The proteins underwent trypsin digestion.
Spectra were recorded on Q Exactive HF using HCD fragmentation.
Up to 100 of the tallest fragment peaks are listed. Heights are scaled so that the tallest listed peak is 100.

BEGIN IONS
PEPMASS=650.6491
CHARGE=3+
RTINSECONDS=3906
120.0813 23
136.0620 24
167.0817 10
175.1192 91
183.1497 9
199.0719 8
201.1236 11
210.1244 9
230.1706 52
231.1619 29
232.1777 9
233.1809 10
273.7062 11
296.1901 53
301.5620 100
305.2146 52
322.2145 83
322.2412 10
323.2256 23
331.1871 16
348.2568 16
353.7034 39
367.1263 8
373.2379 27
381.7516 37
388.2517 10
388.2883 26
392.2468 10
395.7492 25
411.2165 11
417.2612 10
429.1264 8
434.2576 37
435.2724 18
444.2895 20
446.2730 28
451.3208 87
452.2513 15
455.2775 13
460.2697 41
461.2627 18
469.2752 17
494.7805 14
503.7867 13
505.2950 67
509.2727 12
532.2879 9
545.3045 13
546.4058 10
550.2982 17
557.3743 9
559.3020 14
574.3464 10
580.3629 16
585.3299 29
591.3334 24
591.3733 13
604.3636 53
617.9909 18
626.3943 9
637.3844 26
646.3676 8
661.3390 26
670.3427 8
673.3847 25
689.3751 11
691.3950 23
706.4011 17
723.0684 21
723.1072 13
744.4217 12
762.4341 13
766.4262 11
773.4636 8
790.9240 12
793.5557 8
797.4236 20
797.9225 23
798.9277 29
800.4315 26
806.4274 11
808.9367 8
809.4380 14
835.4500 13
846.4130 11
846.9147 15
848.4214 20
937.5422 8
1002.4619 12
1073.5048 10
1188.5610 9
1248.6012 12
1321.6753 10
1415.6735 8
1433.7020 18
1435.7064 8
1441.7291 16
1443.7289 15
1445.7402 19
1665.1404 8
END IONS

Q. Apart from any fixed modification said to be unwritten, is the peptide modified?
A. Yes. Present: a TMTpro tag on the N-terminus and phosphorylation on S7.

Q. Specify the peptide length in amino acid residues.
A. A total of 14 residues.

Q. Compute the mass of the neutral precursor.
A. 1948.925 Da, from (m/z − 1.00728) × 3.

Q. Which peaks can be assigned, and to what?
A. 120.0813 (immonium F) | 175.1192 (y1) | 296.1901 (y4++) | 305.2146 (whole tag) | 353.7034 (y5++) | 411.2165 (y6++) | 417.2612 (internal IFR) | 434.2576 (b1) | 461.2627 (y3-NH3) | 505.2950 (b2) | 532.2879 (internal DIFR) | 574.3464 (y4-NH3) | 591.3733 (y4) | 604.3636 (b3) | 617.9909 (prec-H3PO4+++) | 673.3847 (b4-H2O) | 689.3751 (y5-NH3) | 691.3950 (b4) | 706.4011 (y5) | 744.4217 (b5-H2O) | 762.4341 (b5) | 1248.6012 (y11-H3PO4)

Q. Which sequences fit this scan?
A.
1. (+304.21)-EAVSAAS(+79.97)EDDIFRR (99%)